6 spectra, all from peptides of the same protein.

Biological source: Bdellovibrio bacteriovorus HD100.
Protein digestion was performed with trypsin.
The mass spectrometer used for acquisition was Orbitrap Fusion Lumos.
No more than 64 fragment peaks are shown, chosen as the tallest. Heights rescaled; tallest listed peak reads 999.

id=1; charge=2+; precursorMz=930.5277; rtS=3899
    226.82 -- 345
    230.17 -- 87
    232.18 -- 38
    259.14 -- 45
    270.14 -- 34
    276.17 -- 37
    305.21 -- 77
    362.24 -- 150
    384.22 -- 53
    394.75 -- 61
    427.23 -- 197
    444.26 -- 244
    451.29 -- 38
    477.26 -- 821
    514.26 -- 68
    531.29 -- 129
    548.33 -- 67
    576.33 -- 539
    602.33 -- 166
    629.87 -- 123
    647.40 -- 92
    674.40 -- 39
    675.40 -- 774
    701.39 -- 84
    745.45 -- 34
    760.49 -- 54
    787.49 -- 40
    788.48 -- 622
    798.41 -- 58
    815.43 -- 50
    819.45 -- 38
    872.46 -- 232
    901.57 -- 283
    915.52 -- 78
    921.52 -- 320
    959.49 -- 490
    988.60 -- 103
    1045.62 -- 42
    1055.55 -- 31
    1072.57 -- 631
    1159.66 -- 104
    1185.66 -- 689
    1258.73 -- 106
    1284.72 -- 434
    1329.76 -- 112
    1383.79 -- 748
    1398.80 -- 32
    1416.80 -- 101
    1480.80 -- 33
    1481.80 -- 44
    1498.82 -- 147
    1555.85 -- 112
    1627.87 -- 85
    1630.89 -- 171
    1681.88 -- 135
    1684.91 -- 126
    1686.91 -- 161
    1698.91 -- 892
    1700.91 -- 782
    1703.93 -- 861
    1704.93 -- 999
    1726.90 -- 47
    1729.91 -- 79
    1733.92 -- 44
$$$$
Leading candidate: (+304.21)-GDVVILSGNVASPATR
How sure: 99%
Explained peaks:
* 477.26 = b2
* 675.40 = b4
* 1383.79 = y14
* 1185.66 = y12
* 1072.57 = y11
* 788.48 = b5
* 576.33 = b3
* 959.49 = y10
* 1284.72 = y13
* 921.52 = precursor-H2O++
* 901.57 = b6
* 444.26 = y4
* 872.46 = y9
* 427.23 = y4-NH3
* 602.33 = y6
* 362.24 = b1
* 1498.82 = y15
* 531.29 = y5
* 1329.76 = b11
* 1258.73 = b10
* 1159.66 = b9
* 988.60 = b7
* 1416.80 = b12
* 647.40 = a4
* 701.39 = y7
* 305.21 = intact tag
* 514.26 = y5-NH3
* 548.33 = a3
* 798.41 = y8-NH3
* 760.49 = a5
* 815.43 = y8
* 259.14 = y2-NH3
* 1481.80 = y15-NH3
* 1045.62 = b8
* 276.17 = y2
* 270.14 = int(PAT)
* 1480.80 = y15-H2O
* 1055.55 = y11-NH3

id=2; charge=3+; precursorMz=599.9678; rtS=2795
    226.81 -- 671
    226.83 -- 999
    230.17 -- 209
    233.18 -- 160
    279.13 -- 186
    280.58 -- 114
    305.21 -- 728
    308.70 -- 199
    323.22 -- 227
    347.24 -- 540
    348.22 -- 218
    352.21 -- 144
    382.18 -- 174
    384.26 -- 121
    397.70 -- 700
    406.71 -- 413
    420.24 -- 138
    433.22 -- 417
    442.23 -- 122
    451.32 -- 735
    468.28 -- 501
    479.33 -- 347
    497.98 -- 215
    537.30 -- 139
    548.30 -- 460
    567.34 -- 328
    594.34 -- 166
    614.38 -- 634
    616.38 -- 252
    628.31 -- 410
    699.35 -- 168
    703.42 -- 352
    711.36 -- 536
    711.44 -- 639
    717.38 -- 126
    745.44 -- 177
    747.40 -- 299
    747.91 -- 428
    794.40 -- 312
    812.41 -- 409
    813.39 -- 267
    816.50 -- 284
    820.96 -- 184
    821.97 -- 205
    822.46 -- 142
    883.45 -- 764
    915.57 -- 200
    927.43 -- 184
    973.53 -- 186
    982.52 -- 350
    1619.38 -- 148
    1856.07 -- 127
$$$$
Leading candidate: (+304.21)-YC(+57.02)ANNC(+57.02)PYK(+304.21)
How sure: 99%
Explained peaks:
* 451.32 = y1
* 305.21 = intact tag
* 711.44 = y3
* 614.38 = y2
* 468.28 = b1
* 628.31 = b2
* 813.39 = b4
* 927.43 = b5
* 699.35 = b3

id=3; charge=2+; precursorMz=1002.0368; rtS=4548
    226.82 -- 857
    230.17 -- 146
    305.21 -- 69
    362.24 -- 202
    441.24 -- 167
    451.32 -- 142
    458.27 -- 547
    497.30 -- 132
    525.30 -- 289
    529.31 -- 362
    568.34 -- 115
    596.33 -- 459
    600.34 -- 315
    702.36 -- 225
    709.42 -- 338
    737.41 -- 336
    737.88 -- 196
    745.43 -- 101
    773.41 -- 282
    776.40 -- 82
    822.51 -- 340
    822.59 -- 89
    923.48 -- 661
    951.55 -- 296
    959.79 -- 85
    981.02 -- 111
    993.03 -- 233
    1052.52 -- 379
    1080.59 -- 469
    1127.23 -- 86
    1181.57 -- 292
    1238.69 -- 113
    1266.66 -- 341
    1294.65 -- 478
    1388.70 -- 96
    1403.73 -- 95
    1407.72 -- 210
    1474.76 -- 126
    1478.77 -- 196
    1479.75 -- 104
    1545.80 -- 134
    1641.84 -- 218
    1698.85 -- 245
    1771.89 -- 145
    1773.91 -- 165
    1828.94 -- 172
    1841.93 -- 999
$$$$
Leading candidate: (+304.21)-GYALLEEWHAAPSVR
How sure: 99%
Explained peaks:
* 923.48 = y8
* 458.27 = y4
* 1294.65 = y11
* 1080.59 = b7
* 596.33 = b3
* 1052.52 = y9
* 529.31 = y5
* 1266.66 = b8
* 822.51 = b5
* 709.42 = b4
* 737.41 = y7
* 600.34 = y6
* 951.55 = b6
* 1181.57 = y10
* 525.30 = b2
* 773.41 = b11++
* 993.03 = precursor-H2O++
* 702.36 = b9++
* 1641.84 = y14
* 1407.72 = y12
* 362.24 = b1
* 1478.77 = y13
* 737.88 = b10++
* 1828.94 = b14
* 441.24 = y4-NH3
* 1545.80 = b11
* 497.30 = a2
* 1474.76 = b10
* 568.34 = a3
* 1403.73 = b9
* 305.21 = intact tag

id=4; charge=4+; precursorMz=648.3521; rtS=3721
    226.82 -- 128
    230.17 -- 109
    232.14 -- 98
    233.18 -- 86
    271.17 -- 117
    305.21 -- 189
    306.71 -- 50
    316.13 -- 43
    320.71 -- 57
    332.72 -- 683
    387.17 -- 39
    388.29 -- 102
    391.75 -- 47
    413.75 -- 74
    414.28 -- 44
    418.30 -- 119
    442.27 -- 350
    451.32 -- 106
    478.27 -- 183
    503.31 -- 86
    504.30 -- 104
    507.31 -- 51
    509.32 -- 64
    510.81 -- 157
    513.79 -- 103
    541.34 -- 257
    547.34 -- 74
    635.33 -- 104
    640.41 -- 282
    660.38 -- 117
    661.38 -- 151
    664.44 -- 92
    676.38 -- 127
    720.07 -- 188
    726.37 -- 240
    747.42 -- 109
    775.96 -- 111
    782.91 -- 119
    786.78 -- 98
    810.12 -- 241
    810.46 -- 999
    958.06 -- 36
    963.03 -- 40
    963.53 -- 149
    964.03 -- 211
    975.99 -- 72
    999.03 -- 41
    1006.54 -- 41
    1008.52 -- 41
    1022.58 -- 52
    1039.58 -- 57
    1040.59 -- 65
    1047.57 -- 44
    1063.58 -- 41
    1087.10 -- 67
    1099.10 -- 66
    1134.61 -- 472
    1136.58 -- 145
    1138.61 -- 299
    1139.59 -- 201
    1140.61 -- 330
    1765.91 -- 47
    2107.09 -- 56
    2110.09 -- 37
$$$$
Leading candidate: (+304.21)-HVVWEALSNDDVREGQK(+304.21)
How sure: 99%
Explained peaks:
* 442.27 = b1
* 640.41 = b3
* 541.34 = b2
* 726.37 = y10++
* 305.21 = intact tag
* 478.27 = b5++
* 510.81 = y6++
* 782.91 = y11++
* 271.17 = b2++
* 451.32 = y1
* 513.79 = b6++
* 413.75 = b4++
* 975.99 = y14++
* 320.71 = b3++
* 414.28 = a1
* 387.17 = int(WEA)

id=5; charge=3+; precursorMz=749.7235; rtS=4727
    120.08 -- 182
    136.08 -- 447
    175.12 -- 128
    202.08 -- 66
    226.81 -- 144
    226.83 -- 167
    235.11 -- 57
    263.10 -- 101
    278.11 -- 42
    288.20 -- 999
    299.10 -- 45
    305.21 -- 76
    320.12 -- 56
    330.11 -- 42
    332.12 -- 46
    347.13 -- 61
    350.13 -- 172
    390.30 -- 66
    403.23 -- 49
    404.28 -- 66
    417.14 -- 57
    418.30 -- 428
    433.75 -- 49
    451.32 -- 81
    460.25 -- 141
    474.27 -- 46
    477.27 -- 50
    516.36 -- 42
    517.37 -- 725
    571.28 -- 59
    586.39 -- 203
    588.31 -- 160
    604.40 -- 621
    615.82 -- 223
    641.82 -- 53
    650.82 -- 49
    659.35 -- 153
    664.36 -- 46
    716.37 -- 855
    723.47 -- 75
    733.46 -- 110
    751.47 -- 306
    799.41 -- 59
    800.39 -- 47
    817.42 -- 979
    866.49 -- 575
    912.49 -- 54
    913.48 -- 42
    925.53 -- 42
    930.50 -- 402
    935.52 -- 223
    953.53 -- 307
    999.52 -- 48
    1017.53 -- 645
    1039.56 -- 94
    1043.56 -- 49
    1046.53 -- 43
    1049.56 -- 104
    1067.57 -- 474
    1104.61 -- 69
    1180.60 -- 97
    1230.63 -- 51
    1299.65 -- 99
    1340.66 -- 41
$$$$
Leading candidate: (+304.21)-LVSFDSNYSLTGANADIR
How sure: 99%
Explained peaks:
* 288.20 = y2
* 817.42 = y8
* 716.37 = y7
* 517.37 = b2
* 1017.53 = y10
* 604.40 = b3
* 866.49 = b5
* 1067.57 = b7
* 136.08 = imm(Y)
* 418.30 = b1
* 930.50 = y9
* 953.53 = b6
* 751.47 = b4
* 935.52 = b6-H2O
* 586.39 = b3-H2O
* 120.08 = imm(F)
* 350.13 = int(SFD)
* 588.31 = y5
* 659.35 = y6
* 175.12 = y1
* 733.46 = b4-H2O
* 1049.56 = b7-H2O
* 263.10 = int(FD)
* 1299.65 = b9-H2O
* 1180.60 = y11
* 305.21 = intact tag
* 723.47 = a4
* 202.08 = int(SN)
* 390.30 = a1
* 571.28 = y5-NH3
* 799.41 = y8-H2O
* 235.11 = int(SF)
* 912.49 = y9-H2O
* 1230.63 = b8
* 403.23 = y3
* 999.52 = y10-H2O
* 800.39 = y8-NH3
* 474.27 = y4
* 332.12 = int(SFD-H2O)
* 913.48 = y9-NH3
* 278.11 = int(NY)
* 925.53 = a6

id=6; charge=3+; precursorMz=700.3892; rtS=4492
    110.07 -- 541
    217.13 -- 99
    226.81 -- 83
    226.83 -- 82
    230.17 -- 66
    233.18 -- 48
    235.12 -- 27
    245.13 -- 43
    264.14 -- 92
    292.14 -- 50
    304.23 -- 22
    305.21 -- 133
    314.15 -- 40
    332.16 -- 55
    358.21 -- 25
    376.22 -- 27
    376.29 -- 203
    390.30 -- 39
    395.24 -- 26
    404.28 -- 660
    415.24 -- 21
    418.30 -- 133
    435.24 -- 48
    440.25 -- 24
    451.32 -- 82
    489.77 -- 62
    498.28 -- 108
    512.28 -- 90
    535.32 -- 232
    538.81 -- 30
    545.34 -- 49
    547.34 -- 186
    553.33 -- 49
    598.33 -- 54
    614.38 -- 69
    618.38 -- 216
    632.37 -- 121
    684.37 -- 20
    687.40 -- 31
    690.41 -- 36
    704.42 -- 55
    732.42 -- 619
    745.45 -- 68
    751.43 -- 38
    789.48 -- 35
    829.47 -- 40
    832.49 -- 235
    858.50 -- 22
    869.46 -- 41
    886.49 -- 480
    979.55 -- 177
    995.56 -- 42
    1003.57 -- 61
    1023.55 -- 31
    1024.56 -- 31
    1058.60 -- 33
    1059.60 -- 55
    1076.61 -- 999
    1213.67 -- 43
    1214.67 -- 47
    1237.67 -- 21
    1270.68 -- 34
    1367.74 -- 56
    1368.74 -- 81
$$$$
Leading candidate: (+304.21)-IEANPGHPFSISGLSIR
How sure: 99%
Explained peaks:
* 1076.61 = y10
* 732.42 = b4
* 110.07 = imm(H)
* 886.49 = b6
* 832.49 = y8
* 618.38 = b3
* 547.34 = b2
* 979.55 = y9
* 418.30 = b1
* 305.21 = intact tag
* 632.37 = y6
* 217.13 = int(PF-CO)
* 512.28 = b7++
* 1368.74 = y13 isotope
* 745.45 = y7
* 1367.74 = y13
* 332.16 = int(PFS)
* 704.42 = a4
* 598.33 = y11-H2O++
* 292.14 = int(PGH)
* 545.34 = y5
* 1214.67 = y11 isotope
* 245.13 = int(PF)
* 1213.67 = y11
* 995.56 = a7
* 869.46 = b6-NH3
* 829.47 = b5
* 314.15 = int(PFS-H2O)
* 390.30 = a1
* 1270.68 = y12
* 1058.60 = y10-H2O
* 1024.56 = b7 isotope
* 1023.55 = b7
* 538.81 = y10++
* 235.12 = int(HP)
* 358.21 = y3-NH3
* 858.50 = a6
* 684.37 = y13++

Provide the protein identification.
Molybdopterin oxidoreductase, iron-sulfur binding subunit (hmoA, Q6MML9).

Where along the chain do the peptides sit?
IEANPGHPFSISGLSIR (121-137), GDVVILSGNVASPATR (187-202), HVVWEALSNDDVREGQK (216-232), LVSFDSNYSLTGANADIR (285-302), YCANNCPYK (886-894), GYALLEEWHAAPSVR (991-1005).

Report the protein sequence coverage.
92 of its 1033 residues (9%).